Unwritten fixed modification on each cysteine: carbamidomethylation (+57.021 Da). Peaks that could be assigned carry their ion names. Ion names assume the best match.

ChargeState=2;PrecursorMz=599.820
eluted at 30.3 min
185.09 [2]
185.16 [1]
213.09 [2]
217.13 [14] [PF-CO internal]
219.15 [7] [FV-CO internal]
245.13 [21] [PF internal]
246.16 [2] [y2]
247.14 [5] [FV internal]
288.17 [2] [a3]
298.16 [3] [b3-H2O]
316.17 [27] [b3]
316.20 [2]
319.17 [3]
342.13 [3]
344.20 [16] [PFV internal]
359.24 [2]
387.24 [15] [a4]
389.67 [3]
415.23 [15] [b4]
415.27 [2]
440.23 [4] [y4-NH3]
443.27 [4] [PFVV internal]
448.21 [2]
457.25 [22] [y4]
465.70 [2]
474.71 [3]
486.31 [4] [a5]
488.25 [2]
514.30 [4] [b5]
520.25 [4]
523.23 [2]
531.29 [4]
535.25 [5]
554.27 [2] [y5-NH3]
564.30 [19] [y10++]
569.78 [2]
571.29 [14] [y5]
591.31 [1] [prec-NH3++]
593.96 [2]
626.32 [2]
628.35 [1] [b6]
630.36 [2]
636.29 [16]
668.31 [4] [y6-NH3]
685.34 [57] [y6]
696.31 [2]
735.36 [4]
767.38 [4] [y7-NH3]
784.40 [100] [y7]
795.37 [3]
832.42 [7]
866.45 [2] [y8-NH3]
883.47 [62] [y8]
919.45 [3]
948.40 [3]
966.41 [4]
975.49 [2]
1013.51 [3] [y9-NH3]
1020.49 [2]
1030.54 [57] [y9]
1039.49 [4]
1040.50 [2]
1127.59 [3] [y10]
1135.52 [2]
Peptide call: APFVVNNPNAR
Confidence in the match: almost certain
Alternative assignments: n/a
Mods: none
Formula: C53H83N17O15
Calculated mass: 1197.6255 Da
Share of listed intensity explained: 83%
Bonds covered: 8 of 10
Protein: Carbamoyl phosphate synthase arginine-specific small chain (CTHT_0034460, G0S6C8)
Taxon: Chaetomium thermophilum

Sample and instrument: The sample was sourced from Thermochaetoides thermophila. Purified complex I reduced with TCEP, alkylated with IAA, digested on S-Trap, C18 desalted; nanoLC on 50 cm C18 column, 45 min gradient, Orbitrap Fusion Lumos data-dependent HCD. Sample conditions: material: purified mitochondrial complex I. Proteins were digested with trypsin. Peptides were fragmented with HCD and the spectra were recorded on Orbitrap Fusion Lumos.